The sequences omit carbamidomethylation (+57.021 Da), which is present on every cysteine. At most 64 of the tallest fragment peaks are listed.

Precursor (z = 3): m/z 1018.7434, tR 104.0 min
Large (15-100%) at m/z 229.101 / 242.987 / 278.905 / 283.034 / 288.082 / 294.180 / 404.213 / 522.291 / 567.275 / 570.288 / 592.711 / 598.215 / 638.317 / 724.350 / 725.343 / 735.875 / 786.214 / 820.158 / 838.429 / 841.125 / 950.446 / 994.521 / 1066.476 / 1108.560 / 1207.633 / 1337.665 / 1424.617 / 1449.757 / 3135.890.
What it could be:
1. DGDSWGSAANDGSGDTHPDFPEDSDIDFK (confidence 60%)
Neutral mass: 3053.208 Da
Fragment annotation:
| m/z | ion |
|---|---|
| 294.18 | y2 |
| 522.29 | y4 |
| 724.35 | y6 |
| 1424.62 | y12 |
| 288.08 | b3 |

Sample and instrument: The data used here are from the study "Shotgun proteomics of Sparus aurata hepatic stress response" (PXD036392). Sample origin: Sparus aurata. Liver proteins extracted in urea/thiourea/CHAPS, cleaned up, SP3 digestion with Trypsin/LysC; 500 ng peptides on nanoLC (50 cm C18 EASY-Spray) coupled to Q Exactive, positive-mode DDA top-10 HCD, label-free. Enzyme: trypsin. Measurements were performed with Q Exactive as the instrument.